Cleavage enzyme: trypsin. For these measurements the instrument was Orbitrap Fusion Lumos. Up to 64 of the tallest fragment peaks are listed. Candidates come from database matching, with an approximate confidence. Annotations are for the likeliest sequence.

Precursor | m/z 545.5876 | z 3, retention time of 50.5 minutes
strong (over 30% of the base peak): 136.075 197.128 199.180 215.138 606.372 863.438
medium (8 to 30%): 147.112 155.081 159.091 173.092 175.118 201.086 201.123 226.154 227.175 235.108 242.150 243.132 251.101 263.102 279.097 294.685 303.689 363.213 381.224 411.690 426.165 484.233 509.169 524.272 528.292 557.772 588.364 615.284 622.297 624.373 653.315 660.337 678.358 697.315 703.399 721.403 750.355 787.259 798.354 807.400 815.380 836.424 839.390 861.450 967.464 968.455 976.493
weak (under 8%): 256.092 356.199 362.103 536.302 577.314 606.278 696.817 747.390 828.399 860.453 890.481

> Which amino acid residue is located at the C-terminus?
That is lysine (K).

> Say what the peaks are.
{"imm. Y": 136.08, "y1": 147.11, "a2": 215.14, "b2": 243.13, "y5++": 303.69, "int. MDD": 362.10, "y3-H2O": 363.21, "y3": 381.22, "int. YDF": 426.17, "y8++": 484.23, "int. DFMD": 509.17, "y9++": 557.77, "y10-H2O++": 606.28, "y5": 606.37, "y10++": 615.28, "y11++": 696.82, "y6": 721.40, "y7": 836.42, "y8": 967.46}

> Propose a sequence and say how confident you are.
{"EIYDFMDDPKPHK": 0.99}

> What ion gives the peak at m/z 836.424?
m/z 836.424 = y7; the last 7 residues (DDPKPHK), charge 1+.

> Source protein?
Phosphatidylserine synthase 2 (PTDSS2, Q9BVG9), residues 364 to 376.

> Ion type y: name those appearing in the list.
y1, y3, y5, y6, y7, y8, y9, y10 and y11.